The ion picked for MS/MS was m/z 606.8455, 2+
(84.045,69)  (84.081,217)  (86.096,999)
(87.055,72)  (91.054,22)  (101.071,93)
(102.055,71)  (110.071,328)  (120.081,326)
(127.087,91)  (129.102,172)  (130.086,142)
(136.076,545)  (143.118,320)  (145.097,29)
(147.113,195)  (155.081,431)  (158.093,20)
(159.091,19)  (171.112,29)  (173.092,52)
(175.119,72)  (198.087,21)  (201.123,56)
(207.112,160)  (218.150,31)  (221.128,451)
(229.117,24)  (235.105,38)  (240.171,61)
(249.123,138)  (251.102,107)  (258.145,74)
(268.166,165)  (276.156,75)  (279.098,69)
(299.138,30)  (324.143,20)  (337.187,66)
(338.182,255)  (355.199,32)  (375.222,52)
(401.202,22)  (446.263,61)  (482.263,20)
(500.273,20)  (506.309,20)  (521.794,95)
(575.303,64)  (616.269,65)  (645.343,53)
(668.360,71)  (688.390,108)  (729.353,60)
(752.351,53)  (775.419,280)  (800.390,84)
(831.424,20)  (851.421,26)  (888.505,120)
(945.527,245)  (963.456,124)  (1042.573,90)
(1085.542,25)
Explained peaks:
- y1, 147.113
- y2, 276.156
- y3, 375.222
- y4, 446.263
- y5, 575.303
- y6, 688.390
- y7, 775.419
- y8, 888.505
- y9, 945.527
- y10, 1042.573
- y10(2+), 521.794
- b2, 171.112
- b3, 268.166
- y1-H2O, 129.102
- y1-NH3, 130.086
- y2-H2O, 258.145
- a2, 143.118
- a3, 240.171
- int PGLS, 355.199
- int SLEA, 401.202
- immonium E-H2O, 84.045
- immonium K-NH3, 84.081
- immonium L/I, 86.096
- immonium E, 102.055
What it could be:
* GIPGLSLEAVEK	0.99
PTMs: none
Monoisotopic mass: 1211.6762 Da
From protein: tRNA uridine 5-carboxymethylaminomethyl modification enzyme MnmG (mnmG, P56138)
Order taken from the database: G1-I2

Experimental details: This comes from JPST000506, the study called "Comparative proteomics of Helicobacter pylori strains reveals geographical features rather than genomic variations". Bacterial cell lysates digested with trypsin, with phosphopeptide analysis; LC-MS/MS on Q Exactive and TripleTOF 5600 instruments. Experimental condition: organism: Helicobacter pylori. Protease: trypsin.